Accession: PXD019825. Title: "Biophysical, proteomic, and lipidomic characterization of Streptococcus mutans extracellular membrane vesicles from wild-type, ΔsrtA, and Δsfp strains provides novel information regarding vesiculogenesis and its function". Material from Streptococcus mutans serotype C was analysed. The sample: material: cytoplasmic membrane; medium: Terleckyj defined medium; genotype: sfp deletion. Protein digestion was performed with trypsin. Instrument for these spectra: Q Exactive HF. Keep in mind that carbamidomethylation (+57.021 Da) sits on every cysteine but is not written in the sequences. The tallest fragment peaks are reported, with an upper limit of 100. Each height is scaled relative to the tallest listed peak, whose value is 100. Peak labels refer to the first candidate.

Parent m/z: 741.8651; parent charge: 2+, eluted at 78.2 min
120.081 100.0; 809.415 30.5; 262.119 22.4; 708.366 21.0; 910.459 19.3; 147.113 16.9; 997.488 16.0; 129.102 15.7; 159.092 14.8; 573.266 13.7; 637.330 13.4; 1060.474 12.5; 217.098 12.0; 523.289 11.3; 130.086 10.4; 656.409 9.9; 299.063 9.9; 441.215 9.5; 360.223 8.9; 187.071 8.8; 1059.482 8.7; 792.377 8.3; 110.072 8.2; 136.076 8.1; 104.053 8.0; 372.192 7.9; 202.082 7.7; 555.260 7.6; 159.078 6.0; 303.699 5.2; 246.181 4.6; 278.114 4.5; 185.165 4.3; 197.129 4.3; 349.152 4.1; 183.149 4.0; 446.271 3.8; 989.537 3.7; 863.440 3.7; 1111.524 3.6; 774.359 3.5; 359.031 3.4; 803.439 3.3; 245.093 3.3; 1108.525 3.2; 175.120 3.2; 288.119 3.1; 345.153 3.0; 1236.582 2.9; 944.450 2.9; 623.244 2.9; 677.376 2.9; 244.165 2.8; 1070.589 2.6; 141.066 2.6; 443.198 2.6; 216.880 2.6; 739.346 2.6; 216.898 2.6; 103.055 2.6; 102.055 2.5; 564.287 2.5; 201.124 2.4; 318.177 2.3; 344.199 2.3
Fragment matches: 120.081 -> immonium F, 129.102 -> y1-H2O, 130.086 -> y1-NH3, 136.076 -> immonium Y, 147.113 -> y1, 197.129 -> a2, 202.082 -> internal-NS, 246.181 -> y2, 262.119 -> internal-FN, 278.114 -> internal-NY, 344.199 -> a3, 349.152 -> internal-FNS, 360.223 -> y3, 372.192 -> b3, 523.289 -> y4, 555.260 -> b5-H2O, 573.266 -> b5, 637.330 -> y5, 708.366 -> y6, 809.415 -> y7, 910.459 -> y8, 997.488 -> y9
Proposed peptide: [Gln->pyro-Glu]-QLFNSTTANYNVK
P(correct): 99%
Other contenders: none found
PTMs: cyclisation to pyroglutamate on the N-terminus; Molecular formula: C66H99N17O22; Calculated monoisotopic mass: 1481.7151 Da; Explained intensity: 62%; Backbone bonds with an ion: 10 of 12; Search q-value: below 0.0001; Order not shown by the fragments: Q1-F3